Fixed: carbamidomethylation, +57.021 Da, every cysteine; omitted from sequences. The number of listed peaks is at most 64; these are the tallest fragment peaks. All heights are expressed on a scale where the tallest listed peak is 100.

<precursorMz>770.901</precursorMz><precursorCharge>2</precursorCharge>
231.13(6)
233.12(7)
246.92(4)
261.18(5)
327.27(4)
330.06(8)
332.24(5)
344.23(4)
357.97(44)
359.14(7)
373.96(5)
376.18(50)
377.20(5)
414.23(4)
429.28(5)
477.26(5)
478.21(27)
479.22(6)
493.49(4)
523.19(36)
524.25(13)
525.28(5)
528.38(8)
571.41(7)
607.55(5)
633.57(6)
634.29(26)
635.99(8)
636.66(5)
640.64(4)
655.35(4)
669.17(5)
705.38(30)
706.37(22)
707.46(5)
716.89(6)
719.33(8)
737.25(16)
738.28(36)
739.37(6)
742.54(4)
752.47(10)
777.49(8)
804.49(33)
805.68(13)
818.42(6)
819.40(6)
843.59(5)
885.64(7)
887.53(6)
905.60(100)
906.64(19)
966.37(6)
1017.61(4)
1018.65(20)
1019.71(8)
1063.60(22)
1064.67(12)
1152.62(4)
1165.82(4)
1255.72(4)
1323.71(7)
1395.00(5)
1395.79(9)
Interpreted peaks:
478.21 → y4
634.29 → y5
705.38 → y6
804.49 → y7
905.60 → y8
1018.65 → y9
1165.82 → y10
246.92 → b2
376.18 → b3
523.19 → b4
737.25 → b6
1063.60 → b9
1323.71 → b11
887.53 → y8-H2O
357.97 → b3-H2O
719.33 → b6-H2O
818.42 → b7-H2O
359.14 → b3-H2O iso1
377.20 → b3 iso1
479.22 → y4 iso1
524.25 → b4 iso1
805.68 → y7 iso1
906.64 → y8 iso1
1019.71 → y9 iso1
1064.67 → b9 iso1
Proposed peptide: [+27.9949]-MSEFITVARPYAK (prob. 0.85)
Modified residues: formylation on the N-terminus
Chemical formula: C70H109N17O20S
Bond coverage: 9 of 12
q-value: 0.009
Source protein: ATP synthase subunit delta (atpH, P0ABA5)
Position in protein: 1-13
Precursor neutral mass: 1539.787 Da

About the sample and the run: Taxonomy: Escherichia coli. Recorded for this sample: material: cells. The digestion used trypsin. For these measurements the instrument was LTQ Orbitrap Elite and fragmentation was done by CID. Low-resolution MS/MS; allow 0.5 m/z on fragment masses.